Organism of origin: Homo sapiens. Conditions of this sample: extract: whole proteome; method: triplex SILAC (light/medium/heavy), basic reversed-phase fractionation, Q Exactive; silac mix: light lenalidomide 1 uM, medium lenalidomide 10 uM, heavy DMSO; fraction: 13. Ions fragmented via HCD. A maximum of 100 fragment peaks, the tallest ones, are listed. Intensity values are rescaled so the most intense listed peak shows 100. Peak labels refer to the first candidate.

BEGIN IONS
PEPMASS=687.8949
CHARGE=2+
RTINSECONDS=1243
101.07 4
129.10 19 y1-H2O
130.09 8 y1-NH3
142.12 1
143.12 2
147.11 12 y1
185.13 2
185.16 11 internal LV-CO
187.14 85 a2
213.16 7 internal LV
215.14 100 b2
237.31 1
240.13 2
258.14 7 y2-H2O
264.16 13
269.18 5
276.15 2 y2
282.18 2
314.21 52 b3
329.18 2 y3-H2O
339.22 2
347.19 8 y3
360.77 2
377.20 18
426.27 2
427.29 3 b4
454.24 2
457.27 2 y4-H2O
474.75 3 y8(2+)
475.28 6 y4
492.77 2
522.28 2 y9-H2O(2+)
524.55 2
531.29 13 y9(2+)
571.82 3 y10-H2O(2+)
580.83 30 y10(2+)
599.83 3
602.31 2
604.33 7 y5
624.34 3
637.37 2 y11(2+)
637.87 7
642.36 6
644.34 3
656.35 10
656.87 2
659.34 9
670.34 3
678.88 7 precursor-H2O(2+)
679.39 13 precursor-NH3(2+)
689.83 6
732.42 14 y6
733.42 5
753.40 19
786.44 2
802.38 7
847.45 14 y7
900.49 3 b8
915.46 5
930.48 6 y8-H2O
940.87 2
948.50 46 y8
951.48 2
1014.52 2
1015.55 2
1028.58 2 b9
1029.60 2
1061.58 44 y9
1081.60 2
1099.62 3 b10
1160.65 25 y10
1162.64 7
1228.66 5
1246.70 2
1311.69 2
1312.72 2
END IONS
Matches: {"TLVITDKEKAEK": "99%"}
Mods: none | Matched intensity: 75% | Bond coverage: 11 of 11 | Source protein: Large ribosomal subunit protein eL38 (RPL38, P63173) | Order not shown by the fragments: none